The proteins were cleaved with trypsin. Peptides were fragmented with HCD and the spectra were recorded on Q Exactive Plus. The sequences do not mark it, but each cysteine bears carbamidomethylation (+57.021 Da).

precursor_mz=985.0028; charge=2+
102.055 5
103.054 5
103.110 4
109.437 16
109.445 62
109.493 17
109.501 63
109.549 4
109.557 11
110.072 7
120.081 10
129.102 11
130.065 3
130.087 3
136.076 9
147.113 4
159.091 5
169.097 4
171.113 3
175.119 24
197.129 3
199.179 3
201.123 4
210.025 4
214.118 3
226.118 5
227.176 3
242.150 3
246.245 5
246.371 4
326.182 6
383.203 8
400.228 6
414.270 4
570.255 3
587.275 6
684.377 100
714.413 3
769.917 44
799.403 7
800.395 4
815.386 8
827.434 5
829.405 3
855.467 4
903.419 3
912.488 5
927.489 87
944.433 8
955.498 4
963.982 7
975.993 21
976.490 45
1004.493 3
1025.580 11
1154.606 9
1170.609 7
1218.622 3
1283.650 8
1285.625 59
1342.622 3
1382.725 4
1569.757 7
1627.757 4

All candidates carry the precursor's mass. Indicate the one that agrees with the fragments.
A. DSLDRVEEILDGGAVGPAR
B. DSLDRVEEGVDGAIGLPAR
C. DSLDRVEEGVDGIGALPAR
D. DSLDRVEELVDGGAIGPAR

It is A, DSLDRVEEILDGGAVGPAR.

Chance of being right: 0.99
Identified fragments: 102.06 Imm-E; 169.10 int PA; 171.11 int AV; 175.12 y1; 199.18 int IL-CO; 201.12 int SL; 226.12 int GPA; 227.18 int IL; 326.18 y3-NH3; 383.20 y4-NH3; 400.23 y4; 570.26 b5-NH3; 587.28 b5; 684.38 y8; 769.92 y15^2; 799.40 y9; 815.39 b7; 827.43 y16^2; 912.49 y10; 927.49 y18^2; 944.43 b8; 975.99 p-H2O^2; 976.49 p-NH3^2; 1025.58 y11; 1154.61 y12; 1170.61 b10; 1283.65 y13; 1285.63 b11; 1342.62 b12; 1382.73 y14; 1569.76 b15